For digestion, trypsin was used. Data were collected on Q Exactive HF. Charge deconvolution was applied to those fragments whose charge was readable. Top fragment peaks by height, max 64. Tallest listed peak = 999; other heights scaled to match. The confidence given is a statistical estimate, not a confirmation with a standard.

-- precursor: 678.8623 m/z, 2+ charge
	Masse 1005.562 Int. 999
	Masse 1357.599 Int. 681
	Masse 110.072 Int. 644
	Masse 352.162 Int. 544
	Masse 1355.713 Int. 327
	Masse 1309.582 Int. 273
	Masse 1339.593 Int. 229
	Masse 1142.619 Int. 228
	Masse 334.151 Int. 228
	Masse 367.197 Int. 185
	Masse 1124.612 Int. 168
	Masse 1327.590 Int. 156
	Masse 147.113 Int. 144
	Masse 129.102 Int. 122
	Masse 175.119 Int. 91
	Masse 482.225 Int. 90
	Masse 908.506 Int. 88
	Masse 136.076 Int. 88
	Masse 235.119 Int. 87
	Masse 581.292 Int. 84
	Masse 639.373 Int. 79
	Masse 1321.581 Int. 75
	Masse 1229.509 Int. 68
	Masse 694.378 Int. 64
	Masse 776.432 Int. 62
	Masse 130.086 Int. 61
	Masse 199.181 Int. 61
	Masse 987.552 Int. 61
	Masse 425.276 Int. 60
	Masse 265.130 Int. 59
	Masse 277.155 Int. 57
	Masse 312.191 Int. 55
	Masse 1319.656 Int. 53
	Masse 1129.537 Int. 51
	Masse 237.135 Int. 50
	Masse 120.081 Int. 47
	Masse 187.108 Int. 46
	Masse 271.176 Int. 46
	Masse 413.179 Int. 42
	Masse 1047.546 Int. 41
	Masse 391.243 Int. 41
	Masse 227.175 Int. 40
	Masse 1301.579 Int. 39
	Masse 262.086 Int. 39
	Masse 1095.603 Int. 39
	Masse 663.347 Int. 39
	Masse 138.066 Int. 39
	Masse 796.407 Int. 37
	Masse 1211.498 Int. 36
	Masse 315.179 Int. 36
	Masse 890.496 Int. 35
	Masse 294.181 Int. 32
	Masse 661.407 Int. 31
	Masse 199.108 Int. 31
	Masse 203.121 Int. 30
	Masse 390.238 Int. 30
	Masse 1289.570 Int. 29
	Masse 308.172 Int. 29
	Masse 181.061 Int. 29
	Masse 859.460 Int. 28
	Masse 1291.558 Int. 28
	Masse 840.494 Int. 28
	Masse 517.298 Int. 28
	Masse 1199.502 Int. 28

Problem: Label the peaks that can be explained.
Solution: 147.11 = y1+, 367.20 = y3+, 482.23 = y4+, 581.29 = y5+, 694.38 = y6+, 908.51 = y8+, 1005.56 = y9+, 1142.62 = y10+, 352.16 = b3+, 663.35 = b6+, 776.43 = b7+, 1047.55 = b10+, 129.10 = y1-H2O+, 130.09 = y1-NH3+, 890.50 = y8-H2O+, 987.55 = y9-H2O+, 1124.61 = y10-H2O+, 334.15 = b3-H2O+, 187.11 = a2+, 199.11 = PT internal, 199.18 = II-CO internal, 227.18 = II internal, 235.12 = HP internal, 237.14 = VH internal, 294.18 = PTI-H2O internal, 312.19 = PTI internal, 425.28 = PTII internal, 639.37 = PTIIVD internal, 110.07 = Imm-H, 136.08 = Imm-Y

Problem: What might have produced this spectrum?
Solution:
  DVHPTIIVDGYK [very strong]